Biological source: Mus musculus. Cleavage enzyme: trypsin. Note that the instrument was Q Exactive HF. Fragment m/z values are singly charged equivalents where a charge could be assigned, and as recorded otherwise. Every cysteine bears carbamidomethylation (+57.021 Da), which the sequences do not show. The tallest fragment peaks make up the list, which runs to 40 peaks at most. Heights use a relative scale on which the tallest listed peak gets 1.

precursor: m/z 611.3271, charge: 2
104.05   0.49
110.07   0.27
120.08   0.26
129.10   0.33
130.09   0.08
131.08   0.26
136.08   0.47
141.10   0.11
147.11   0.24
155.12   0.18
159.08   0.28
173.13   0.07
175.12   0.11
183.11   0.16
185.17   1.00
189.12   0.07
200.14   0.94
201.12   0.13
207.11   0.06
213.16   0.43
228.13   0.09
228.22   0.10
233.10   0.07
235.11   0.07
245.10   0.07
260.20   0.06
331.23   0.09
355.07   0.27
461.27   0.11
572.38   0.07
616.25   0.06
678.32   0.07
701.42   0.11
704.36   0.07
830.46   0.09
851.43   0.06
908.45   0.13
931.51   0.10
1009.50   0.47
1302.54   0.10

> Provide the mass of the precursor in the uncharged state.
The calculation (m/z − 1.00728) × 2 returns 1220.640 Da.

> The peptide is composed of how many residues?
Length: 11 residues.

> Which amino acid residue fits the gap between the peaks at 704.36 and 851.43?
The distance between the peaks is 147.07, which fits the residue mass of phenylalanine (F), 147.07.

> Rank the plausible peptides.
IVTGFNESNIK
ID confidence: very strong, 99%
Also possible: none

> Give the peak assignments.
immonium F at 120.08 | y1-H2O at 129.10 | y1-NH3 at 130.09 | y1 at 147.11 | a2 at 185.17 | b2 at 213.16 | y2 at 260.20 | y4 at 461.27 | y6 at 704.36 | y7 at 851.43 | y8 at 908.45 | y9 at 1009.50

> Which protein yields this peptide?
NACHT, LRR and PYD domains-containing protein 4C (Nlrp4c, Q3TKR3), residues 297 to 307.

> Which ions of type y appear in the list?
y1, y2, y4, y6, y7, y8 and y9.

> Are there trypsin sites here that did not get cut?
It has none.